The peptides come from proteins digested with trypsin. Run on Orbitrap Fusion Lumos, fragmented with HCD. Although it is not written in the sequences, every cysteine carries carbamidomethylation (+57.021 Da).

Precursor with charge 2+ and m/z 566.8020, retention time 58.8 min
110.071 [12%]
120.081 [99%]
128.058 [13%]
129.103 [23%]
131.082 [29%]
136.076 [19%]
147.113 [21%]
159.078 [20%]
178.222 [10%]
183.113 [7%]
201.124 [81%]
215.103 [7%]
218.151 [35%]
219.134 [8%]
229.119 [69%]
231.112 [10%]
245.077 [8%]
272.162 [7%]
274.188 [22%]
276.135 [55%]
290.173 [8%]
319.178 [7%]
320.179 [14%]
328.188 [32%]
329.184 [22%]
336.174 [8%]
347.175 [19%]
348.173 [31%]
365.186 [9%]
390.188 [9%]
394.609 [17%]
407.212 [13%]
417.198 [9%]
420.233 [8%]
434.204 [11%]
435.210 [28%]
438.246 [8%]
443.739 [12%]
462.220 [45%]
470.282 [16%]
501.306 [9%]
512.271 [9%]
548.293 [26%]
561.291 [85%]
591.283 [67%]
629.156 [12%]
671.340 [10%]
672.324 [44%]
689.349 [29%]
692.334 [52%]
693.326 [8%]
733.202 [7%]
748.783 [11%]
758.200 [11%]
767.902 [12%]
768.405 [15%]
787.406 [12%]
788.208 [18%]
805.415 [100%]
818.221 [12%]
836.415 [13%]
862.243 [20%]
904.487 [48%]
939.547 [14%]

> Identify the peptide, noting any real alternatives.
DLVLTPEMSK
Confidence in the match: very high

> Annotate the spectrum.
y1 at 147.113; y3 at 365.186; y5 at 591.283; y6 at 692.334; y7 at 805.415; y8 at 904.487; b2 at 229.119; b3 at 328.188; y1-18 at 129.103; y3-18 at 347.175; y7-18 at 787.406; y8-18(2+) at 443.739; a2 at 201.124